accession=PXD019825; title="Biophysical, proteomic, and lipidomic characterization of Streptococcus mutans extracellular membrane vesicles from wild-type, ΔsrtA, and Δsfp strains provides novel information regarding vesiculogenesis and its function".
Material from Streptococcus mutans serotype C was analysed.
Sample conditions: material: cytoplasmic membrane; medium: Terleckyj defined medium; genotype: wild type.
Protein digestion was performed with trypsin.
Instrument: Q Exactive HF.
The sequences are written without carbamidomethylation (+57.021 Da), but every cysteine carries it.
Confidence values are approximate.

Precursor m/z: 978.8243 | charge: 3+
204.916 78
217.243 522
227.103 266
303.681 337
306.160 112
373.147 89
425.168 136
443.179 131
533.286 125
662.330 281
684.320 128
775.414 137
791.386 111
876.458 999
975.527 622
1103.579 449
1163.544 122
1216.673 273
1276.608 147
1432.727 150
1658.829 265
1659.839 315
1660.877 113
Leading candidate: TGVN[+0.9840]GVYVAWDIPESELQVTLENIMR, 80%
Peak annotations:
| m/z | ion |
|---|---|
| 306.160 | y2 |
| 533.286 | y4 |
| 662.330 | y5 |
| 775.414 | y6 |
| 876.458 | y7 |
| 975.527 | y8 |
| 1103.579 | y9 |
| 1216.673 | y10 |
| 1432.727 | y12 |
| 1658.829 | y14 |
| 791.386 | b8 |
| 1163.544 | b11 |
| 1276.608 | b12 |
| 227.103 | int. PE |
| 373.147 | int. AWD |
| 443.179 | int. PESE |
| 684.320 | int. PESELQ |
| 1659.839 | y14 13C |